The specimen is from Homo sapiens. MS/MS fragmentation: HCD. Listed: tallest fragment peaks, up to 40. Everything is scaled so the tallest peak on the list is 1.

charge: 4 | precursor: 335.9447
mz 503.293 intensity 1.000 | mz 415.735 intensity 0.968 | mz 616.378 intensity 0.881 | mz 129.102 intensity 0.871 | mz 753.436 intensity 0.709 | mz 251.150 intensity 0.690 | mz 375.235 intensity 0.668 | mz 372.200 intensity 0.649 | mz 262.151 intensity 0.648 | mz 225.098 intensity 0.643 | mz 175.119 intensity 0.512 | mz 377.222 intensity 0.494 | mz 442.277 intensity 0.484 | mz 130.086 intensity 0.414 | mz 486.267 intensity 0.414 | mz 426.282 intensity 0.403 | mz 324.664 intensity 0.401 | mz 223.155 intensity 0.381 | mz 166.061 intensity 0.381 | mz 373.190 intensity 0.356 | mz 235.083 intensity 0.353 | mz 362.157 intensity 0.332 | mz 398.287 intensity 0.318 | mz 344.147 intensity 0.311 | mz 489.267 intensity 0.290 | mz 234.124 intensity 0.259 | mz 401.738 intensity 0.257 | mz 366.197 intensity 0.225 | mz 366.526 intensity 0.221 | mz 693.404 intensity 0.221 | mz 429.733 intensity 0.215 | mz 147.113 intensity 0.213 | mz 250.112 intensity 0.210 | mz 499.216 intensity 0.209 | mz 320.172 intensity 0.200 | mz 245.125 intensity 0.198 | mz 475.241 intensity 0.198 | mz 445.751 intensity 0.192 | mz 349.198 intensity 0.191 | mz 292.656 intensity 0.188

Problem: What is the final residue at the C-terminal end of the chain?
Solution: Arginine (R)

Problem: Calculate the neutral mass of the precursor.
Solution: It comes to 1339.750 Da, via (m/z − 1.00728) × 4.

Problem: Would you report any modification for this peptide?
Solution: Modifications to report: none.

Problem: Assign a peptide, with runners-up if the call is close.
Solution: ILHSHHLQISR - confident, 99%

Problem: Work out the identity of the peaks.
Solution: y(1) +R (175.119) | y(2) +S (262.151) | y(3) +I (375.235) | y(4) +Q (503.293) | y(5) +L (616.378) | y(6) +H (753.436) | y(6) 2+ (377.222) | y(7) 2+ +H (445.751) | y(8) 2+ +S (489.267) | y(9) 3+ +H (372.200) | y(2)-NH3 (245.125) | y(4)-NH3 (486.267) | int. HSH-H2O (344.147) | int. HSH (362.157) | int. LHSH (475.241) | int. HSHH (499.216)